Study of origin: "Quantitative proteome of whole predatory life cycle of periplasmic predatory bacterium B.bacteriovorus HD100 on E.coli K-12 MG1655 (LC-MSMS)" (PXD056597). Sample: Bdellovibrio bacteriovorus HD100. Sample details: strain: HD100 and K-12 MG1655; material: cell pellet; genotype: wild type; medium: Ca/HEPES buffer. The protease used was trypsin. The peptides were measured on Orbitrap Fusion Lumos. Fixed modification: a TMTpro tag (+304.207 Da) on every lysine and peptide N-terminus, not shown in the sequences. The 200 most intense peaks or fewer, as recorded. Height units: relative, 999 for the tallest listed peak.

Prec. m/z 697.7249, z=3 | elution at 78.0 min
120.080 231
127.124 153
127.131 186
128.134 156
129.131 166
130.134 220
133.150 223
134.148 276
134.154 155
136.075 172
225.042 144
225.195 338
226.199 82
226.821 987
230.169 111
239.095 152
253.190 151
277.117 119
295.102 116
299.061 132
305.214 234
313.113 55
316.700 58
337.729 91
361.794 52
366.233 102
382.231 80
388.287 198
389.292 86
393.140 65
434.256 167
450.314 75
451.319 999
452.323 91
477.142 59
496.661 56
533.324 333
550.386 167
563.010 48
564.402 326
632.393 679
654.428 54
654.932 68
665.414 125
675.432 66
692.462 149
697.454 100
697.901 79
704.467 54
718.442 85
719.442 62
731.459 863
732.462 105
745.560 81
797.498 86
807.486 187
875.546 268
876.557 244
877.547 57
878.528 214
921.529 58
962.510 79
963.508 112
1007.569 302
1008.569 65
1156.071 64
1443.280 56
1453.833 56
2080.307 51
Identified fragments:
* 451.319 = y1
* 564.402 = y2
* 692.462 = y3
* 807.486 = y4
* 921.529 = y5
* 434.256 = b1
* 533.324 = b2
* 632.393 = b3
* 731.459 = b4
* 878.528 = b5
* 1007.569 = b6
* 675.432 = y3-NH3
* 277.117 = internal FE
* 393.140 = internal YND
* 120.080 = immonium F
* 136.075 = immonium Y
* 305.214 = intact tag
* 127.124 = tag reporter
* 127.131 = tag reporter
* 128.134 = tag reporter
* 129.131 = tag reporter
* 130.134 = tag reporter
* 133.150 = tag reporter
* 134.148 = tag reporter
* 134.154 = tag reporter
* 452.323 = y1 M+1
* 732.462 = b4 M+1
* 1008.569 = b6 M+1
Top hit: EVVVFEYNDQLK, probability 99%
Elemental formula: C84[13C]14H153N17[15N]4O28
Monoisotopic mass: 2090.1545 Da
Precursor error: -0.8 ppm
Backbone bonds with an ion: 11 of 11
Protein match: Alkyl hydroperoxide reductase, subunit F (ahpF, Q6MK91)
Precursor neutral mass: 2090.153 Da